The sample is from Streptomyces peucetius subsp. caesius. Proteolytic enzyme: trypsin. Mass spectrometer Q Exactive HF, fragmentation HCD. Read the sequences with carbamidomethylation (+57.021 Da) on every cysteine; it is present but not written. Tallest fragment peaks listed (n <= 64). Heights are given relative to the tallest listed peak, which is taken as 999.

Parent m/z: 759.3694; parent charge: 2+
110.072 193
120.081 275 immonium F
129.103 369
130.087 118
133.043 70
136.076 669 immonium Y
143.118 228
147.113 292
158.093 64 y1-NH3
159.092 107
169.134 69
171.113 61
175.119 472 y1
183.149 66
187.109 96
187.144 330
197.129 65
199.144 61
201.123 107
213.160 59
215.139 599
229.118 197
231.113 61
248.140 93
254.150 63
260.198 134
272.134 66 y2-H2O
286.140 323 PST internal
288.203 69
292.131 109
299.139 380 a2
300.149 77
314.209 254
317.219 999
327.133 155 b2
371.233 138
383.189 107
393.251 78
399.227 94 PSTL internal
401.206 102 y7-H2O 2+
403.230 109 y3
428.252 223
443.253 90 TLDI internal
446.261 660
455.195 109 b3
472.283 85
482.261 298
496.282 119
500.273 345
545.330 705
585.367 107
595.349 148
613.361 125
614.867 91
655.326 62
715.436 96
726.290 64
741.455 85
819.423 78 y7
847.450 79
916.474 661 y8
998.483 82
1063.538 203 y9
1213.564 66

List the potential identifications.
1. YYQFPSTLDIDR (99%)

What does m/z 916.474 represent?
The signal at m/z 916.474 is annotated y8: the last 8 residues (PSTLDIDR), charge 1+.